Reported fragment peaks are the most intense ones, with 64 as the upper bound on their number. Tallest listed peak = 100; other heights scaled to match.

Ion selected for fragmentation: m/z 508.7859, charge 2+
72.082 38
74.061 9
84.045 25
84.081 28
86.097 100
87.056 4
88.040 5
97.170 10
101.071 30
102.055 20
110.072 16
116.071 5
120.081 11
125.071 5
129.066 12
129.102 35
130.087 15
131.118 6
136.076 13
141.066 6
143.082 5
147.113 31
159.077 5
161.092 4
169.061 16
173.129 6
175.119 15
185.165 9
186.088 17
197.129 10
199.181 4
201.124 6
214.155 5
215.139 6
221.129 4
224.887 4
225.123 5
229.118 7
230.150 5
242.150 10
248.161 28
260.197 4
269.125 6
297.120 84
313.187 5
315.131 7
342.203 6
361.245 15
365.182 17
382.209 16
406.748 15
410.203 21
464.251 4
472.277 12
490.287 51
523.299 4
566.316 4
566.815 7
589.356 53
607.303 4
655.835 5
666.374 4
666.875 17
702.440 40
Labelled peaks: 147.11 y1+ +K | 248.16 y2+ +T | 589.36 y5+ +LEV | 702.44 y6+ +I | 186.09 b2+ +QG | 315.13 b3+ +E | 129.10 y1-H2O+ | 130.09 y1-NH3+ | 230.15 y2-H2O+ | 169.06 b2-NH3+ | 297.12 b3-H2O+ | 410.20 b4-H2O+ | 101.07 a1+ | 173.13 internal VT-CO | 201.12 internal VT | 229.12 internal EV | 342.20 internal LEV | 72.08 immonium V | 74.06 immonium T | 84.05 immonium E-H2O | 84.08 immonium K-NH3 | 86.10 immonium L/I | 102.06 immonium E
Match: QGEILEVTK
Reliability: 98%
Competing matches: none close
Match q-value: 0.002 | Order not fixed by the main ion series: Q1-G2, L5-V7

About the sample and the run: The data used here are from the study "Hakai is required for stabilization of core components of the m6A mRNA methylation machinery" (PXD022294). The sample was obtained from Drosophila melanogaster. Recorded for this sample: strain: S2R+; material: cells; genotype: control knockdown (lacZ dsRNA). Digestion was done with trypsin. These are HCD spectra acquired on Q Exactive Plus.